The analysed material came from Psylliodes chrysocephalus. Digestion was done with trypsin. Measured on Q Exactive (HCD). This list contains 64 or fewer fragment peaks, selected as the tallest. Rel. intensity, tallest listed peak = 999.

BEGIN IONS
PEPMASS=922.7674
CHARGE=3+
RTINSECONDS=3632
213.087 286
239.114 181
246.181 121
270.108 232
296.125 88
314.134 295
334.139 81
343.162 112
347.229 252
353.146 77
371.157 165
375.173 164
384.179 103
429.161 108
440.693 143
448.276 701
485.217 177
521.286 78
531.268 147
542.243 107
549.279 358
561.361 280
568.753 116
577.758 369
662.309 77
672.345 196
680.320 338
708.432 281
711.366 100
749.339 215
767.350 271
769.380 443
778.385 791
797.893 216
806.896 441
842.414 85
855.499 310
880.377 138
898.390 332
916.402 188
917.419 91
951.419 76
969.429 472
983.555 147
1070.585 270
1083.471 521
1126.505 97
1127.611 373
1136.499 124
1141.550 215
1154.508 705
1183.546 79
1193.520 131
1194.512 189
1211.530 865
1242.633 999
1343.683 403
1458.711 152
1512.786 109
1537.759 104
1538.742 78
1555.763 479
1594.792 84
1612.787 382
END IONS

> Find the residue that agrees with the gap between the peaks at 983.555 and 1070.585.
Here the gap is 87.030, a match for serine (S) with its residue mass of 87.032.

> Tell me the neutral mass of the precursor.
2765.280 Da, i.e. (m/z − 1.00728) × 3.

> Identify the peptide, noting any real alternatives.
HTGPGVMSMANAGPDTN(+0.98)GSQFFITTVK - 99%

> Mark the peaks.
213.087 int. PD, 239.114 b2, 246.181 y2, 270.108 int. GPD, 296.125 int. PDT-H2O, 314.134 int. PDT, 347.229 y3, 371.157 int. GPDT, 384.179 b8^2, 429.161 int. PDTN(+0.98), 440.693 b9-H2O^2, 448.276 y4, 485.217 b10^2, 521.286 a6, 531.268 b6-H2O, 542.243 b11^2, 549.279 b6, 561.361 y5, 568.753 b12-H2O^2, 577.758 b12^2, 662.309 b7-H2O, 672.345 y12^2, 680.320 b7, 708.432 y6, 749.339 b8-H2O, 767.350 b8, 769.380 y14-H2O^2, 778.385 y14^2, 797.893 y15-H2O^2, 806.896 y15^2, 842.414 y16^2, 855.499 y7, 880.377 b9-H2O, 898.390 b9, 951.419 b10-H2O, 969.429 b10, 983.555 y8, 1070.585 y9, 1083.471 b11, 1127.611 y10, 1136.499 b12-H2O, 1154.508 b12, 1193.520 b13-H2O, 1194.512 b13-NH3, 1211.530 b13, 1242.633 y11, 1343.683 y12, 1458.711 y13, 1537.759 y14-H2O, 1538.742 y14-NH3, 1555.763 y14, 1612.787 y15

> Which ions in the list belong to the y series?
y2, y3, y4, y5, y6, y7, y8, y9, y10, y11, y12, y13, y14, y15 and y16.